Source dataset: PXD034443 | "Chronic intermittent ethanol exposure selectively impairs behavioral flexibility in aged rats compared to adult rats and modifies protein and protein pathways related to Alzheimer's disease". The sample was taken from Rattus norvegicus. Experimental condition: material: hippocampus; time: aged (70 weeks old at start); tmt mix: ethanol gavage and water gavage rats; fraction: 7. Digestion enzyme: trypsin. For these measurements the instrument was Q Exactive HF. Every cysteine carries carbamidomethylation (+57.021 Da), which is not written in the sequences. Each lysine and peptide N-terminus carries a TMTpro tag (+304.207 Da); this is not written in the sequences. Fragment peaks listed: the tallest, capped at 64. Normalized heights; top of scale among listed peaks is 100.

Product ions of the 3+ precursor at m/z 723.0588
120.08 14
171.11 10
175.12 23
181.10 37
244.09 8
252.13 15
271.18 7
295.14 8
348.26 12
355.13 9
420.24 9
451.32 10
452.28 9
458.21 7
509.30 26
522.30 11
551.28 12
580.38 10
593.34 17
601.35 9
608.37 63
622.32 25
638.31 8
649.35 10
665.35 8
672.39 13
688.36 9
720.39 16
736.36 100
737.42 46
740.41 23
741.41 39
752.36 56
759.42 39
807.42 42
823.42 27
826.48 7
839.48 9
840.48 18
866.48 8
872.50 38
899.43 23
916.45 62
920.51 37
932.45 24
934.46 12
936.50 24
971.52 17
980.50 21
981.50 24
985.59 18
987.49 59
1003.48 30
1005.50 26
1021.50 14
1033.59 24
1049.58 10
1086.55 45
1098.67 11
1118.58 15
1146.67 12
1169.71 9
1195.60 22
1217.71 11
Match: DMANPTALLLSAVMM(ox)LR
ID confidence: 0.35
Next best: DM(ox)ANPTALLLSAVMMLR, probability 0.35; DMANPTALLLSAVM(ox)MLR, probability 0.25
The peaks do not settle the modification site.
From protein: Isocitrate dehydrogenase [NAD] subunit alpha, mitochondrial (Idh3a, Q99NA5) | Taxon: Rattus norvegicus | Neutral mass: 2166.155 Da
What each peak is (first sequence):
m/z 175.12: y_1
m/z 665.35: y_5
m/z 823.42: y_7
m/z 936.50: y_8
m/z 1049.58: y_9
m/z 420.24: b_1
m/z 551.28: b_2
m/z 622.32: b_3
m/z 736.36: b_4
m/z 934.46: b_6
m/z 1005.50: b_7
m/z 1118.58: b_8
m/z 271.18: y_2-NH3
m/z 601.35: y_5-CH4SO
m/z 672.39: y_6-CH4SO
m/z 759.42: y_7-CH4SO
m/z 872.50: y_8-CH4SO
m/z 985.59: y_9-CH4SO
m/z 1098.67: y_10-CH4SO
m/z 1169.71: y_11-CH4SO
m/z 916.45: b_6-H2O
m/z 987.49: b_7-H2O
Probably mixed in: FGVEQDVDMVFASFIR (3+), giving b_2 509.30, y_4 522.30, y_5 593.34, b_3 608.37, b_4 737.42, y_6 740.41, y_7 839.48, b_6 980.50